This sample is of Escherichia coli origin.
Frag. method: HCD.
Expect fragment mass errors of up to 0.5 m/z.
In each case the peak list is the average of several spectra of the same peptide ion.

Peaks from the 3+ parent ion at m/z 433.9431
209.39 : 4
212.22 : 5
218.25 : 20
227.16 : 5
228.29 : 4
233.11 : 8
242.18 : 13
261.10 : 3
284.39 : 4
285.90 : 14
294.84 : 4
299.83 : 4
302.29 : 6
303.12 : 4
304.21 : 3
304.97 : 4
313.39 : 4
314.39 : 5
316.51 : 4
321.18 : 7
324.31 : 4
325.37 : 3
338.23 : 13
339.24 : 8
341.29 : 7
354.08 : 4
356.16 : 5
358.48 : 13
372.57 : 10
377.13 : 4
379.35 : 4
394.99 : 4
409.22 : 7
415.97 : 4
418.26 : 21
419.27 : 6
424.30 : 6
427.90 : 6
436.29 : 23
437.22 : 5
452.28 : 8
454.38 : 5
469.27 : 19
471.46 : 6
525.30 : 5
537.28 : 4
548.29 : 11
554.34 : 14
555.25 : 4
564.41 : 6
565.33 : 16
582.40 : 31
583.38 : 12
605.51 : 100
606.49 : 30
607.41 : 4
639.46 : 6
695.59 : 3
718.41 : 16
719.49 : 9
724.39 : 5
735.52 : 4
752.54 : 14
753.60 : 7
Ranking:
- KVLQLLGLPYR (secure, 99%)
PTMs: none; Formula: C62H106N16O14; Monoisotopic mass: 1298.8074 Da; Cleavages seen: 7 of 10; Protein: Serine--tRNA ligase (serS, P0A8L1); Position in protein: 314-324; Organism: Escherichia coli; Residues the ladder does not order: K1-L3, Y10-R11
Assigned peaks:
ion	m/z
y3++	218.25
y2-NH3+	321.18
y2+	338.23
b3+	341.29
y3-NH3+	418.26
y3-NH3+ 13C	419.27
b4-NH3+	452.28
b4+	469.27
y4+	548.29
b10-H2O++	554.34
b5-H2O+	564.41
b5-NH3+	565.33
b5+	582.40
b5+ 13C	583.38
y5+	605.51
y5+ 13C	606.49
y6+	718.41
y6+ 13C	719.49
b7+	752.54
b7+ 13C	753.60